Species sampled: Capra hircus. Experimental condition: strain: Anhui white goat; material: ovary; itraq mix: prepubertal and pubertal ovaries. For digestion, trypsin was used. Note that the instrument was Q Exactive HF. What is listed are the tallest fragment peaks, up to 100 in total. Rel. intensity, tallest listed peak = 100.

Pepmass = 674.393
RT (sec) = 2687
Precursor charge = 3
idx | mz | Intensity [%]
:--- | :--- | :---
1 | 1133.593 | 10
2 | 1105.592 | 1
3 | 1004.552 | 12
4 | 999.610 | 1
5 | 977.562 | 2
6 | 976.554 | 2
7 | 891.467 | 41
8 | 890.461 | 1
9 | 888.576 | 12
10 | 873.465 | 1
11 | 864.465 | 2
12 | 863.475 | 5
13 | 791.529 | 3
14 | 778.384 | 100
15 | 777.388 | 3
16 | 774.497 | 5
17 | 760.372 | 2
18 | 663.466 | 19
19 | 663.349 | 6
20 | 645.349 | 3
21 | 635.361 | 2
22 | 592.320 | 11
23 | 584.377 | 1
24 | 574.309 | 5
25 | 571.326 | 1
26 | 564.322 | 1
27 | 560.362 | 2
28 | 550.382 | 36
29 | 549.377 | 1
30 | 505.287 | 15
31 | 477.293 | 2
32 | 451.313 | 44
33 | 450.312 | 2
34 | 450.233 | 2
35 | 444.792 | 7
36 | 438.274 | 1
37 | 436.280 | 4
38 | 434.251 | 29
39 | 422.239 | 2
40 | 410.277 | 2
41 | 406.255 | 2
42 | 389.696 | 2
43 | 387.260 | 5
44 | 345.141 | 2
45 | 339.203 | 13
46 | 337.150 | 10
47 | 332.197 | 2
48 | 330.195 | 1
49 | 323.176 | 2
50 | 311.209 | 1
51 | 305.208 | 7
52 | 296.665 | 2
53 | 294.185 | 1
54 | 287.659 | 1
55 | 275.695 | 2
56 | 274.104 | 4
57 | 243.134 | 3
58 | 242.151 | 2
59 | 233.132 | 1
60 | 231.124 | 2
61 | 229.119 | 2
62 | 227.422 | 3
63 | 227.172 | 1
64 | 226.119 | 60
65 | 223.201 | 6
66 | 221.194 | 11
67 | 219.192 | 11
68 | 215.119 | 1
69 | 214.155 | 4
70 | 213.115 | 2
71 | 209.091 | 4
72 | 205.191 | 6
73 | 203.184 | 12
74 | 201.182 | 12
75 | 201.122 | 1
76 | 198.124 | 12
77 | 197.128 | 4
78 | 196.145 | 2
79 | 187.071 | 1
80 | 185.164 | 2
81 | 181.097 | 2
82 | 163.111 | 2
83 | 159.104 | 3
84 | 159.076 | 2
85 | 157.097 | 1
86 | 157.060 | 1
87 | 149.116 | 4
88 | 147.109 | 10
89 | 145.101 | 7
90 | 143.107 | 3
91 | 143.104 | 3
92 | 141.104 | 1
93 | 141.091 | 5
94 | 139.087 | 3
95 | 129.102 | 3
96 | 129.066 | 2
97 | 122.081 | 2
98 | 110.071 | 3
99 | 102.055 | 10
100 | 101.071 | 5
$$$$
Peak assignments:
101.071,imm Q
102.055,imm E
159.076,int AS
187.071,int AD
198.124,int PQ-CO
201.122,int DL-CO
226.119,int PQ
227.172,int LL
229.119,int DL
243.134,int LE
274.104,int SAD
275.695,y2 2+
305.208,cleaved tag
339.203,int PQI
406.255,a1
434.251,b1
436.280,y5-NH3 2+
444.792,y5 2+
451.313,y1
477.293,a2
505.287,b2
550.382,y2
564.322,a3
574.309,b3-H2O
592.320,b3
635.361,a4
645.349,b4-H2O
663.349,b4
663.466,y3
760.372,b5-H2O
774.497,y4-NH3
778.384,b5
791.529,y4
863.475,a6
873.465,b6-H2O
888.576,y5
891.467,b6
976.554,a7
977.562,a7 isotope
999.610,y6-H2O
1004.552,b7
1105.592,a8
1133.593,b8
Hits:
  [iTRAQ8plex]-EASADLLEPQIVK[iTRAQ8plex] 99%
PTMs: an iTRAQ 8-plex tag on the N-terminus and an iTRAQ 8-plex tag on K13
Molecular formula: C76[13C]14H153N21[15N]2O28
Calculated mass: 2020.1666 Da
Bond coverage: 12 of 12
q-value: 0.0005
Neutral mass: 2020.157 Da